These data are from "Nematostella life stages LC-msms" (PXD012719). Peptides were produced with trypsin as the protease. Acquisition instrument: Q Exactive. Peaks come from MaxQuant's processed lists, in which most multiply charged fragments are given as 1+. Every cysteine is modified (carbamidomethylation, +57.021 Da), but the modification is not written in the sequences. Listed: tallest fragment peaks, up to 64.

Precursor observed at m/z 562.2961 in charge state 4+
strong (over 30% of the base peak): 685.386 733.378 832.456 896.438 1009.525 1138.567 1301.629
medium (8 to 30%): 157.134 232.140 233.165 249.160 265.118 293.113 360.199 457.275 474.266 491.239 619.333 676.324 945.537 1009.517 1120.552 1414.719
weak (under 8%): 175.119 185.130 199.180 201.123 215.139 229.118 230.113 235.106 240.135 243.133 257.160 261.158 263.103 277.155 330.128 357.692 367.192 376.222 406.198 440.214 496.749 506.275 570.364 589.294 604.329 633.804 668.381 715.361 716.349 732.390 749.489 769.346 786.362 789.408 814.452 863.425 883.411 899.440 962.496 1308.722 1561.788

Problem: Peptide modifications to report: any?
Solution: Nope.

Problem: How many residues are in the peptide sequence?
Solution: Its length is 18 residues.

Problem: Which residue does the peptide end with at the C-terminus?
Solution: Arginine, R.

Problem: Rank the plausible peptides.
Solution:
1) KQTVLDFLYELYNKMQGR	very strong, 99%

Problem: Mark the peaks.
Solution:
- 175.119: y1
- 201.123: int. TV
- 215.139: int. EL-28
- 229.118: int. LD
- 230.113: int. QT
- 232.140: y2
- 233.165: int. FL-28
- 235.106: int. DF-28
- 240.135: b2-17
- 243.133: int. EL
- 249.160: int. LY-28
- 257.160: b2
- 261.158: int. FL
- 263.103: int. DF
- 265.118: int. YE-28
- 277.155: int. LY
- 293.113: int. YE
- 360.199: y3
- 367.192: y6(2+)
- 406.198: int. LYE
- 440.214: y7-17(2+)
- 457.275: b4
- 491.239: y4
- 496.749: y8-17(2+)
- 570.364: b5
- 619.333: y5
- 685.386: b6
- 716.349: y6-17
- 733.378: y6
- 814.452: b7-18
- 832.456: b7
- 896.438: y7
- 945.537: b8
- 1009.525: y8
- 1120.552: y9-18
- 1138.567: y9
- 1301.629: y10
- 1414.719: y11
- 1561.788: y12

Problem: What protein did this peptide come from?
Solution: Piwi1 (A0A286RTH9), residues 280 to 297; number of other genes with the same peptide: 1.

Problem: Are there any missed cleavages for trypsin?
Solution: The chain stayed uncut after K1 and K14, which makes 2.

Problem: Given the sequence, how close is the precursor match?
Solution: Calc. m/z 562.2964, error -0.5 ppm.

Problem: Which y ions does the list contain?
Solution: y1, y2, y3, y4, y5, y6, y7, y8, y9, y10, y11 and y12.